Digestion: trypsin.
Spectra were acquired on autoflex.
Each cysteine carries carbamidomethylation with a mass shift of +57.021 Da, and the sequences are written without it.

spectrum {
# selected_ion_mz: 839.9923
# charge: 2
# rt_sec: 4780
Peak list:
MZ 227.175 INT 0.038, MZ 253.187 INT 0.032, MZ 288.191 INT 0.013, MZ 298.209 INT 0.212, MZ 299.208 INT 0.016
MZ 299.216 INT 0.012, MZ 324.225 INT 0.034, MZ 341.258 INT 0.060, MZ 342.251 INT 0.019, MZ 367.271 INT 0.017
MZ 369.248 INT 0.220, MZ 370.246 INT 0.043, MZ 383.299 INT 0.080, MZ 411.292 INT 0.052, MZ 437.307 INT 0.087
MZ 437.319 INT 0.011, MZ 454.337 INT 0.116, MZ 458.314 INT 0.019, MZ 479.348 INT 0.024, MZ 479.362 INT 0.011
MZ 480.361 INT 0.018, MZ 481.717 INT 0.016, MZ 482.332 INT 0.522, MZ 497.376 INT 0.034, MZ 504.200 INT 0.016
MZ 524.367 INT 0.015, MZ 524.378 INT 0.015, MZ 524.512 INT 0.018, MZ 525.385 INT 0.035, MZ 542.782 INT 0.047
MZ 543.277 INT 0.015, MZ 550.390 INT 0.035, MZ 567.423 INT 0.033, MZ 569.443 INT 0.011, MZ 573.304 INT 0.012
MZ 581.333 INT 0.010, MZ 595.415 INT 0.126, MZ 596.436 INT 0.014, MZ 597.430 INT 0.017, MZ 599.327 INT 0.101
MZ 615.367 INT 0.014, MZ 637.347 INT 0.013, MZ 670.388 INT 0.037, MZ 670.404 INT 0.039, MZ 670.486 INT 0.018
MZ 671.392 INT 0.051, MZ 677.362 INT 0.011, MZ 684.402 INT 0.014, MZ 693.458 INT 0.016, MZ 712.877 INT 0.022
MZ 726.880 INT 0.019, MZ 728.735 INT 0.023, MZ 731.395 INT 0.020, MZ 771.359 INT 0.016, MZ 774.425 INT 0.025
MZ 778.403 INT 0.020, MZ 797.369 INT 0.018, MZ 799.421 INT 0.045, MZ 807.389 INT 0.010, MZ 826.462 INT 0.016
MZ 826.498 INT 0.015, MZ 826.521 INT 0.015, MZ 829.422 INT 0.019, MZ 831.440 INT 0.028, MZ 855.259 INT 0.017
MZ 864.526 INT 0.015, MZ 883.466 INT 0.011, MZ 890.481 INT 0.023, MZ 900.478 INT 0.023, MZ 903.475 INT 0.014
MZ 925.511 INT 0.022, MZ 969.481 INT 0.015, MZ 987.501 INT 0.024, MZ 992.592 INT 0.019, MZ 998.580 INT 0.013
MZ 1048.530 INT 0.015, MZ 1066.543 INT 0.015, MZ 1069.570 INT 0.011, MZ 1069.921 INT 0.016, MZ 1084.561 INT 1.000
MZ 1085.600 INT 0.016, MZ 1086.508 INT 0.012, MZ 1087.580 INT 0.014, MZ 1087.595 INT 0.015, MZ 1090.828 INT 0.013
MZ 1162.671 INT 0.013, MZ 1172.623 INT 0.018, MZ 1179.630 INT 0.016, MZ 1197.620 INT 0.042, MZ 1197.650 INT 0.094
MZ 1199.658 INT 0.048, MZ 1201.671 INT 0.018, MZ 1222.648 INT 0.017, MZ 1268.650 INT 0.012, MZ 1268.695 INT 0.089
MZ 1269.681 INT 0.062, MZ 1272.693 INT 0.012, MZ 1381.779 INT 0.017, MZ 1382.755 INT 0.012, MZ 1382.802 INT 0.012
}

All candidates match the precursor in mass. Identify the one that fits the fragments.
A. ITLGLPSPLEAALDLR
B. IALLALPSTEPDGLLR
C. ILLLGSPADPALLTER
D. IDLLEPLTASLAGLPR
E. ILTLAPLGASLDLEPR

B: IALLALPSTEPDGLLR.

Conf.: very high
Explained peaks: 227.18 internal LL, 298.21 b3, 369.25 internal ALLA, 383.30 a4, 411.29 b4, 454.34 a5, 458.31 y4, 482.33 b5, 542.78 y10^2, 567.42 a6, 595.42 b6, 599.33 y11^2, 670.39 y6, 799.42 y7, 883.47 y8-NH3, 900.48 y8, 969.48 y9-H2O, 987.50 y9, 1066.54 y10-H2O, 1084.56 y10, 1179.63 y11-H2O, 1197.65 y11, 1268.70 y12, 1381.78 y13